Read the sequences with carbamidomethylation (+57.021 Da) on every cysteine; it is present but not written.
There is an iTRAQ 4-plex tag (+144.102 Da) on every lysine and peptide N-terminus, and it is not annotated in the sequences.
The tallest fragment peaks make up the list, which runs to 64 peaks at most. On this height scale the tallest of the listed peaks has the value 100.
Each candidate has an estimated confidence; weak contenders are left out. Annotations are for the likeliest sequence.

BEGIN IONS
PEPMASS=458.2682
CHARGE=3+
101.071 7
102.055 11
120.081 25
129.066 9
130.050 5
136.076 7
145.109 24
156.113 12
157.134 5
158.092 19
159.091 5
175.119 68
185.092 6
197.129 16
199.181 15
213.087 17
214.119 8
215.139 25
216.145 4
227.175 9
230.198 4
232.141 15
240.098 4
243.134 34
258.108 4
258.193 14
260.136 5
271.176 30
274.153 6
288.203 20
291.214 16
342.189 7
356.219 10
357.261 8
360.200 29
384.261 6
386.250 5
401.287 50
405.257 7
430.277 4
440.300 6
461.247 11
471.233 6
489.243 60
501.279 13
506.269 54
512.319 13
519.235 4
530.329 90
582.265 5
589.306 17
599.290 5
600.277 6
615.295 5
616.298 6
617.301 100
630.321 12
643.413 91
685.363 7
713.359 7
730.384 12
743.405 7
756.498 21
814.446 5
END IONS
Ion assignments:
* 175.119 = y1 +R
* 288.203 = y2 +L
* 401.287 = y3 +I
* 530.329 = y4 +E
* 643.413 = y5 +L
* 756.498 = y6 +I
* 232.141 = b1 +S
* 360.200 = b2 +Q
* 489.243 = b3 +E
* 617.301 = b4 +Q
* 730.384 = b5 +I
* 158.092 = y1-NH3
* 271.176 = y2-NH3
* 384.261 = y3-NH3
* 512.319 = y4-H2O
* 342.189 = b2-H2O
* 471.233 = b3-H2O
* 599.290 = b4-H2O
* 600.277 = b4-NH3
* 713.359 = b5-NH3
* 461.247 = a3
* 589.306 = a4
* 199.181 = internal IL-CO
* 215.139 = internal LE-CO
* 227.175 = internal IL
* 240.098 = internal QE-H2O
* 243.134 = internal LE
* 258.108 = internal QE
* 356.219 = internal ILE
* 101.071 = immonium Q
* 102.055 = immonium E
* 145.109 = tag ion
* 216.145 = internal LE-CO isotope
Top candidate: SQEQILEILR
Confidence: near certain
PTMs: only the fixed ones
Theoretical neutral mass: 1371.7844 Da
Explained intensity: 73%
Backbone bonds with an ion: 9 of 9
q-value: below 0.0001
Protein's organism: Mus musculus
Precursor neutral mass: 1371.783 Da
Residues the ladder does not order: none

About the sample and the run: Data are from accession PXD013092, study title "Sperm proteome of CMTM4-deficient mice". Sample from Mus musculus. Experimental condition: material: sperm; itraq mix: Cmtm4 knockout and wild type. The proteins were cleaved with trypsin. Analysis was carried out on Q Exactive.